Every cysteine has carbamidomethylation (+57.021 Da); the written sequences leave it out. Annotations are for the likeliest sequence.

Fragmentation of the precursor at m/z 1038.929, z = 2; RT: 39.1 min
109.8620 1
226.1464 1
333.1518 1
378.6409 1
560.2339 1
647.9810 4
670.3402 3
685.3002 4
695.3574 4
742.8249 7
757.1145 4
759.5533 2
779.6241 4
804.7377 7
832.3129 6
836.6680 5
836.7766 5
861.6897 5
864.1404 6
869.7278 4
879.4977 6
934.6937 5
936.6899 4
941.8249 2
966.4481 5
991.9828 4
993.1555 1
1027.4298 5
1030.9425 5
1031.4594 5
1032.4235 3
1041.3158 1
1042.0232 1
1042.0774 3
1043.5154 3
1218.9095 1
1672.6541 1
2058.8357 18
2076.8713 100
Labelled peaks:
y5	695.36
y8 +GCD	1027.43
b7	670.34
b9-H2O	1032.42
First choice: EGGVIVDY[Phospho]HGCDFFPER
Confidence: 0.60
Lower-ranked matches: something unlisted (prob. 0.40)
Neutral mass: 2075.843 Da

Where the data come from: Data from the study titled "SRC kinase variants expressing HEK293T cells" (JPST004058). The sample under study is from Homo sapiens. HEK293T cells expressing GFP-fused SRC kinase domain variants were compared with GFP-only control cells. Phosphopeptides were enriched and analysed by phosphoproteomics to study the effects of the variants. Experimental condition: strain: HEK293T; material: cell lysate; extract: TiO2 phosphopeptide enrichment. The sample was digested using trypsin.